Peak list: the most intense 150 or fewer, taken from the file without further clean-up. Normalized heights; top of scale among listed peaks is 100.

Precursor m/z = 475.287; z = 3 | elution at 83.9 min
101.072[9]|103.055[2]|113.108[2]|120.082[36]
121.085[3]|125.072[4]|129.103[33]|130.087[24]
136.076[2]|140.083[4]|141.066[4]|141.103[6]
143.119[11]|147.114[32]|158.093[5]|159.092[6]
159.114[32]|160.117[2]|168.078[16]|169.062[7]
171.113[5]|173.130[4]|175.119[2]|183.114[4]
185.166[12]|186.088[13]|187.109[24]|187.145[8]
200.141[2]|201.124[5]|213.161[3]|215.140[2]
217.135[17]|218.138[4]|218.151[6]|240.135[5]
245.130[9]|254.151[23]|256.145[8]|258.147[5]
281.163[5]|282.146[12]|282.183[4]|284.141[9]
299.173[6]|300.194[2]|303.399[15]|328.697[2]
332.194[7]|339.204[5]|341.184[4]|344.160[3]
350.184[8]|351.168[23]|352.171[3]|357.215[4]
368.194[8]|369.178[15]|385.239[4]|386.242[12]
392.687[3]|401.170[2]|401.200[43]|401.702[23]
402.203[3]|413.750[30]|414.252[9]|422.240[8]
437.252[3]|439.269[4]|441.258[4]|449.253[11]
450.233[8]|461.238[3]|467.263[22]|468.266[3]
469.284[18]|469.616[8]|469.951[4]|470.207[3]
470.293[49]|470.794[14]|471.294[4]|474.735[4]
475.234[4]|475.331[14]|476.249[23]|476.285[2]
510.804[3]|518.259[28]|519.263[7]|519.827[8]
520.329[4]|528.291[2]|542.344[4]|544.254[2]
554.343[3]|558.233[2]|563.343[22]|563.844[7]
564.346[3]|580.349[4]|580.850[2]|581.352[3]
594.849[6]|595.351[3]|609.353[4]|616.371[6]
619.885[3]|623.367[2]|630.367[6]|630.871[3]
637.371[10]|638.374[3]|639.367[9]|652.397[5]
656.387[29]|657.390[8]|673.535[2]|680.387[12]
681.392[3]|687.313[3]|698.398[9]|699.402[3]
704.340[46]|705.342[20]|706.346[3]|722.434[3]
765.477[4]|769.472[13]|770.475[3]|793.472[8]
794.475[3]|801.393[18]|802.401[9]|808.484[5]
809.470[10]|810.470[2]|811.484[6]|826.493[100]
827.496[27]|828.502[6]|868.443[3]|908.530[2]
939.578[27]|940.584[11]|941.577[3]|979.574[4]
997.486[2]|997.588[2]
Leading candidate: QGISVIGLNRPAAK
Certainty: 99%
Other possibilities: none close
Molecular formula: C62H110N20O18
Bond coverage: 11 of 13
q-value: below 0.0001
Protein: SD19268p (Dmel\CG8778, A1Z934)
Position in protein: 47-60
Taxon: Drosophila melanogaster
Observed mass: 1422.839 Da
Order not shown by the fragments: Q1-G2, P11-A12
Fragment matches: 101.072 a1, 129.103 y1-H2O, 130.087 y1-NH3, 143.119 internal-GI-CO, 147.114 y1, 158.093 a2, 159.114 internal-SV-CO, 160.117 internal-SV-CO isotope, 168.078 b2-H2O, 169.062 b2-NH3, 171.113 internal-GI, 185.166 internal-VI-CO, 186.088 b2, 187.109 internal-SV, 200.141 y2-H2O, 201.124 y2-NH3, 213.161 internal-VI, 218.151 y2, 240.135 internal-PAA, 258.147 internal-GIS, 281.163 b3-H2O, 282.146 b3-NH3, 282.183 internal-ISV-H2O, 299.173 b3, 300.194 internal-ISV, 328.697 y6 2+, 357.215 internal-GISV, 368.194 b4-H2O, 369.178 b4-NH3, 385.239 y7 2+, 386.242 y4, 413.750 y8 2+, 414.252 y8 2+ isotope, 441.258 internal-GLNR, 467.263 b5-H2O, 468.266 b5-H2O isotope, 469.284 precursor-H2O 3+, 469.616 precursor-H2O 3+ isotope, 469.951 precursor-H2O 3+ 2nd isotope, 470.293 y9 2+, 470.794 y9 2+ isotope, 471.294 y9 2+ 2nd isotope, 510.804 b10-H2O 2+, 519.827 y10 2+, 520.329 y10 2+ isotope, 542.344 y5, 554.343 y11-H2O 2+, 563.343 y11 2+, 563.844 y11 2+ isotope, 564.346 y11 2+ 2nd isotope, 580.349 b6-H2O, 581.352 b6-H2O isotope, 594.849 b12-H2O 2+, 595.351 b12-H2O 2+ isotope, 619.885 y12 2+, 630.367 b13-H2O 2+, 630.871 b13-H2O 2+ isotope, 637.371 b7-H2O, 638.374 b7-H2O isotope, 639.367 b13 2+, 656.387 y6, 657.390 y6 isotope, 769.472 y7, 770.475 y7 isotope, 809.470 y8-NH3, 810.470 y8-NH3 isotope, 826.493 y8, 827.496 y8 isotope, 828.502 y8 2nd isotope, 939.578 y9, 940.584 y9 isotope
Likely interfering peptide: FPWGEGQK (2+), giving 245.130 b2, 332.194 y3, 461.238 y4, 518.259 y5, 704.340 y6, 801.393 y7

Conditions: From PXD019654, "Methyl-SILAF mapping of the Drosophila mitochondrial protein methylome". Sampled organism(s): Drosophila melanogaster. The protease here was trypsin. For these spectra the fragmentation method was HCD.